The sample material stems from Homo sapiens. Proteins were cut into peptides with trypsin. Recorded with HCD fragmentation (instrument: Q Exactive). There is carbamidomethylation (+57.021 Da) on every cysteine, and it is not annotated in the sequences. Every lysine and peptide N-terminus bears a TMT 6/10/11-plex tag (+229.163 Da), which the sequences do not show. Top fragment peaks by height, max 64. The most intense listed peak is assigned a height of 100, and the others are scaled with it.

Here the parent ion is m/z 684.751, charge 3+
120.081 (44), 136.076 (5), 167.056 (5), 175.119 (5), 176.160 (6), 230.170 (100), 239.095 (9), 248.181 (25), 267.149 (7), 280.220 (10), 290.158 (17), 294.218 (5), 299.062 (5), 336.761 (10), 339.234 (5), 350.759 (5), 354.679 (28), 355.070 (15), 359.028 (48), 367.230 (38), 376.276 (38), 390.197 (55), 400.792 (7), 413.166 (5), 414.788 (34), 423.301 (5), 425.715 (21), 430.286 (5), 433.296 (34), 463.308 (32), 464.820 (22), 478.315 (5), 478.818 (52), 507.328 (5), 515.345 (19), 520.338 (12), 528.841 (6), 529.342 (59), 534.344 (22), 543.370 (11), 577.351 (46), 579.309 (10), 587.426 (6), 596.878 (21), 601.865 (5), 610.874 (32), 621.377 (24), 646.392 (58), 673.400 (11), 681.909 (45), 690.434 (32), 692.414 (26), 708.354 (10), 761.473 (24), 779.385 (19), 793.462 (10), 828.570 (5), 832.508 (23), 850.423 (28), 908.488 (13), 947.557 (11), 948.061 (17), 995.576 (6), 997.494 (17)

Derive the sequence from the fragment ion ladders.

Precursor at m/z 684.751 and 3+, hence neutral mass 2051.231 Da.

y series | from C-terminus | start H2O + H+ (19.018):
y1 376.276: +357.258 = K(+229.16)
y2 463.308: +87.032 = S
y3 577.351: +114.043 = N
y4 690.434: +113.083 = L/I
y5 761.473: +71.039 = A
y6 832.508: +71.035 = A
y7 995.576: +163.068 = Y
End of the y ladder to MH+: 1056.66 = a gap (residues unknown)

b ladder from the N-terminus, baseline proton = 1.007:
b1 587.426: +586.419 = K(+229.16) with the terminal +229.16
b3 828.570: +241.144 = a gap (could be L/I + Q, in either order)

b 828.570 plus y 995.576 differs from the neutral mass plus two protons by 229.10 = a gap (could be Q + T, in either order)

Putting the steps together: K[241.144][229.10]YAALNSK. This is not a full sequence. Leu and Ile weigh the same, so both are written L.

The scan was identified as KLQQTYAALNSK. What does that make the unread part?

241.144 = LQ (calculated 241.143)
229.10 = QT (calculated 229.106)
Calculated mass 2051.235 Da; observed 2051.231 Da.

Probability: 99%
What each peak is:
- y1, 376.276
- y2, 463.308
- y3, 577.351
- y4, 690.434
- y5, 761.473
- y6, 832.508
- y7, 995.576
- b1, 587.426
- b1²⁺, 294.218
- b2²⁺, 350.759
- b3, 828.570
- b3²⁺, 414.788
- b4²⁺, 478.818
- b5²⁺, 529.342
- b6²⁺, 610.874
- b7²⁺, 646.392
- b8²⁺, 681.909
- b5-H2O²⁺, 520.338
- b6-H2O²⁺, 601.865
- imm. Y, 136.076
- tag ion, 230.170